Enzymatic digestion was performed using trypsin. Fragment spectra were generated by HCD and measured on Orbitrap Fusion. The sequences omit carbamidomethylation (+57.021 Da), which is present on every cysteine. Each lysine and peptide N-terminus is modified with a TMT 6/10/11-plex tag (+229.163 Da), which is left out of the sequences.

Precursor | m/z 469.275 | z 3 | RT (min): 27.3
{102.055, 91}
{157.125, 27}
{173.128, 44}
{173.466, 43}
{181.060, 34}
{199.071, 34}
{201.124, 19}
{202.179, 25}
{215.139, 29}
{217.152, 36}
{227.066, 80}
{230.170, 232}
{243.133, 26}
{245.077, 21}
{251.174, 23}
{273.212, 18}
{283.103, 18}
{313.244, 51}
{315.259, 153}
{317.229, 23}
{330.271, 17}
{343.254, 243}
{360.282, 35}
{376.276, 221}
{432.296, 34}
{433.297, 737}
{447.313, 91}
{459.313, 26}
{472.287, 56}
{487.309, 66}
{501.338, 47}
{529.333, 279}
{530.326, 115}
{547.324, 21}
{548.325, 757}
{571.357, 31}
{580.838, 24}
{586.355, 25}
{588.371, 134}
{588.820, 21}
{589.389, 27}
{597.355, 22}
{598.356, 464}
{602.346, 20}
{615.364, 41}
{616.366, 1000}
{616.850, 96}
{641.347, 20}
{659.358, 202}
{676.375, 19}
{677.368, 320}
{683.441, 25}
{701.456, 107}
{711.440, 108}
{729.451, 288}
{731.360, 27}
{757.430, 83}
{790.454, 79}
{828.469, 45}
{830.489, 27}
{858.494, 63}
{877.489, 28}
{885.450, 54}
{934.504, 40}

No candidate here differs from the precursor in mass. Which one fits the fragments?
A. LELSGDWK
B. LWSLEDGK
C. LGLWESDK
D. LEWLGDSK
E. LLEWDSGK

LWSLEDGK, option B. Matched b and y ion counts: 3 for A, 12 for B, 3 for C, 4 for D and 4 for E.

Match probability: 0.99
Interpreted peaks: E immonium = 102.06; int. SL-CO = 173.13; int. SL = 201.12; int. LE-CO = 215.14; y2(2+) = 217.15; int. ED-H2O = 227.07; whole tag = 230.17; int. LE = 243.13; int. ED = 245.08; a1 = 315.26; b1 = 343.25; y1 = 376.28; y2 = 433.30; a2 = 501.34; b2 = 529.33; y3 = 548.33; a3 = 588.37; b3-H2O = 598.36; b3 = 616.37; y4-H2O = 659.36; y4 = 677.37; a4 = 701.46; b4-H2O = 711.44; b4 = 729.45; y5 = 790.45; b5 = 858.49; y6 = 877.49